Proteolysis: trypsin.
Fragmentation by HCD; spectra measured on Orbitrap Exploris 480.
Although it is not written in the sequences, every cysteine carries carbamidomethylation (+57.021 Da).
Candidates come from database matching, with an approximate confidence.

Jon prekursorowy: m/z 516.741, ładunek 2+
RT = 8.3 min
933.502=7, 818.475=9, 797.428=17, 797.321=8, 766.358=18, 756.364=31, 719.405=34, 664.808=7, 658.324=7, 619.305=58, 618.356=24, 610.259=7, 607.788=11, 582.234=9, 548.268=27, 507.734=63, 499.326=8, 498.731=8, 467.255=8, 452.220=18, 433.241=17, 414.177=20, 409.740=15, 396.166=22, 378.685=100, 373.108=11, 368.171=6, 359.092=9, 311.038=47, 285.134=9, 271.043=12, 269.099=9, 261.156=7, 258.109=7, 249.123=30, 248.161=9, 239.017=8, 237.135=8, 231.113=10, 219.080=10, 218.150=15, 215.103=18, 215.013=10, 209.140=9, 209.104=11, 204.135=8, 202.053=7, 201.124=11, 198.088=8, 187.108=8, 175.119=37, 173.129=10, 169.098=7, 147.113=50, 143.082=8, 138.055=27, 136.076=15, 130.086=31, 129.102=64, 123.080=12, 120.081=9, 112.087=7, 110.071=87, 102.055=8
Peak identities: a1 102.055, immonium H 110.071, immonium F 120.081, y1-H2O 129.102, y1-NH3 130.086, y1 147.113, y2-NH3 201.124, internal HA 209.104, y2 218.150, a2 249.123, internal ADA 258.109, internal FH 285.134, y8++ 378.685, b3-H2O 396.166, b3 414.177, y5 433.241, y9++ 452.220, p-H2O++ 507.734, y6 548.268, b5-H2O 582.234, y7 619.305, y8 756.364, b8-H2O 797.321
ID: EFHADAGSAK
Estimated confidence: high
Formula: C44H65N13O16 | Share of listed intensity explained: 58% | Backbone bonds with an ion: 7 of 9 | Neutral mass: 1031.467 Da